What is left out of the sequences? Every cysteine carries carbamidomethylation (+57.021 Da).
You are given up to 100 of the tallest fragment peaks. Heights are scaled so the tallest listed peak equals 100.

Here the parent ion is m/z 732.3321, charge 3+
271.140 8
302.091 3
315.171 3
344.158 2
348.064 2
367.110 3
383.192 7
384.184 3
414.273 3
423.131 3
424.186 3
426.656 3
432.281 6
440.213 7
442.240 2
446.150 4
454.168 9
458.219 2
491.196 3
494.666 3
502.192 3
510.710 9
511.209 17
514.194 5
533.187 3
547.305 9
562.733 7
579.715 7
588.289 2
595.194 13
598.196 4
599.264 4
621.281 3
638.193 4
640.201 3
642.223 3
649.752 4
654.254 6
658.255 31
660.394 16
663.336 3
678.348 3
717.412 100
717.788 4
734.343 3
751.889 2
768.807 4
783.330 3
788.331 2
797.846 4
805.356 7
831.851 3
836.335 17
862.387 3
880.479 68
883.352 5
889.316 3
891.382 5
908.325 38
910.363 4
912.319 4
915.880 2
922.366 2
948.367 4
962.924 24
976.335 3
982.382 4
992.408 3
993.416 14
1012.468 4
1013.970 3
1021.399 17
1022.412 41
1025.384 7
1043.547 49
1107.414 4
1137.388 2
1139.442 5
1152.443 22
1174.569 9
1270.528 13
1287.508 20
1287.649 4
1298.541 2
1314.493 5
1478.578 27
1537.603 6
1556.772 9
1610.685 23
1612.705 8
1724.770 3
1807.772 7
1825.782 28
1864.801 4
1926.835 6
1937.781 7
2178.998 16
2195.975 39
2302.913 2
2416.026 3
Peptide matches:
1) GNVVTNP(ox)GDLMYYGIDATIK + a calcium ion in place of two protons (+37.947 Da) (site open) | 90%
Protein match: Thrombospondin type 3 repeat-containing protein (SAMN05444388_109118, A0A1M5S404); Organism: Flavobacterium johnsoniae
Ions assigned:
b3: 271.140
y4-H2O: 414.273
y4: 432.281
y5: 547.305
y6: 660.394
y7: 717.412
y8: 880.479
b9: 908.325
y17²⁺: 962.924
y18²⁺: 1012.468
y9: 1043.547
b11: 1152.443
y10: 1174.569
y11: 1287.649
b13: 1478.578
y14: 1610.685
y15: 1724.770
y16-H2O: 1807.772
y16: 1825.782

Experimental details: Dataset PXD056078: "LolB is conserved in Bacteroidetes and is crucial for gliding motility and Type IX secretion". Sampled organism(s): Flavobacterium johnsoniae. Protease: trypsin. Measured on timsTOF Pro.